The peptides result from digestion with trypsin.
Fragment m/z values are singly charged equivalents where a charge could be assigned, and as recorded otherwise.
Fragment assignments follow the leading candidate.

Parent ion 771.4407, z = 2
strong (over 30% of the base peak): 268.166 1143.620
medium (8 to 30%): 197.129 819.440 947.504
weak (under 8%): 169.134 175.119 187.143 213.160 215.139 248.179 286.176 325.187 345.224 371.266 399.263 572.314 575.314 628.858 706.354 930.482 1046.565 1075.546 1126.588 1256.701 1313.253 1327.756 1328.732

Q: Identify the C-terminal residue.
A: Arginine (R)

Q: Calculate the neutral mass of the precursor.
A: Take the m/z, subtract 1.00728, multiply what remains by 2, and you get 1540.867 Da.

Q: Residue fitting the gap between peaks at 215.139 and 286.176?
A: They sit 71.037 apart, and that matches alanine (A) (residue mass 71.037).

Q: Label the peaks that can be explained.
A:
175.119 y1
345.224 y3
575.314 y5
706.354 y6
819.440 y7
947.504 y8
1046.565 y9
1143.620 y10
572.314 y10++
1256.701 y11
628.858 y11++
215.139 b2
286.176 b3
399.263 b4
1126.588 y10-NH3
197.129 b2-H2O
268.166 b3-H2O
187.143 a2
371.266 a4
325.187 int(PVQ)

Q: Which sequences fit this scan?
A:
1) LTALPVQLMTEAVR, firm

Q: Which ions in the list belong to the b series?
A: b2, b3 and b4.

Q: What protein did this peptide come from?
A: Double-strand break repair protein (LOC113508569, A0A7E5X4T8, Trichoplusia ni), residues 441 to 454.

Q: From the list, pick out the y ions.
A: y1, y3, y5, y6, y7, y8, y9, y10 and y11.

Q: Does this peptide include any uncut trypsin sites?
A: No, none.